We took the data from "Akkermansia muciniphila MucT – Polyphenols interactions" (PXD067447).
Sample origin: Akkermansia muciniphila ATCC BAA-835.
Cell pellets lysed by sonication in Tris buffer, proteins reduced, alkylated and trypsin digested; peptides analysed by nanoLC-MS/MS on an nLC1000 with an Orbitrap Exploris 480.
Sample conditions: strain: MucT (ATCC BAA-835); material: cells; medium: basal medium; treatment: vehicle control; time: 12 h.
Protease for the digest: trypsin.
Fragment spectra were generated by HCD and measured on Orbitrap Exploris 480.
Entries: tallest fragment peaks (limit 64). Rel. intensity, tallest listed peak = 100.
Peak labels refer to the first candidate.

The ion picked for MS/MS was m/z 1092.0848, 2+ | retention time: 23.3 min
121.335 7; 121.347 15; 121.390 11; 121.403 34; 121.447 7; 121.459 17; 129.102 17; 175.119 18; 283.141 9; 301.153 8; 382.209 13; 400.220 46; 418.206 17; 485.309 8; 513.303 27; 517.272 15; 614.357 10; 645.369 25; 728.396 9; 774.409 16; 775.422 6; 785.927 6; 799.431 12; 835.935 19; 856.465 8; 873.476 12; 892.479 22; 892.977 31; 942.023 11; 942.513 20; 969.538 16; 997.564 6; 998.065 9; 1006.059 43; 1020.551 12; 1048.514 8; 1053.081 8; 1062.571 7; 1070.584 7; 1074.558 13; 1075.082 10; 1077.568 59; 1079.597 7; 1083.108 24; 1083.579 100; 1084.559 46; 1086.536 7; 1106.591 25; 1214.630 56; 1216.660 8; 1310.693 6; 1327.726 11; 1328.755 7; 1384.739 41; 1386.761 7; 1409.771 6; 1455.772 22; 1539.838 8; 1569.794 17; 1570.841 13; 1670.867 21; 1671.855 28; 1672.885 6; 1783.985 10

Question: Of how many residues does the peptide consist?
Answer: Length: 20 residues.

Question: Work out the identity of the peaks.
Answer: y1 +R at 175.119, y3 +NE at 418.206, y4 +V at 517.272, y5 +K at 645.369, y6 +E at 774.409, y7 +V at 873.476, y8 +F at 1020.551, y9 +G at 1077.568, y10 +H at 1214.630, y11 +L at 1327.726, y12 +G at 1384.739, y13 +A at 1455.772, y15 +TN at 1670.867, y15(2+) at 835.935, y16(2+) +I at 892.479, y17(2+) +V at 942.023, y18(2+) +K at 1006.059, b3 +GDK at 301.153, b4 +V at 400.220, b5 +I at 513.303, b6 +T at 614.357, b7 +N at 728.396, b8 +A at 799.431, b9 +G at 856.465, b10 +L at 969.538, b11 +H at 1106.591, b13 +GF at 1310.693, b14 +V at 1409.771, b3-H2O at 283.141, b4-H2O at 382.209, a5 at 485.309, precursor-NH3(2+) at 1083.579, y16(2+)+i at 892.977

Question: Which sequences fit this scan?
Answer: GDKVITNAGLHGFVEKVNER, probability 99%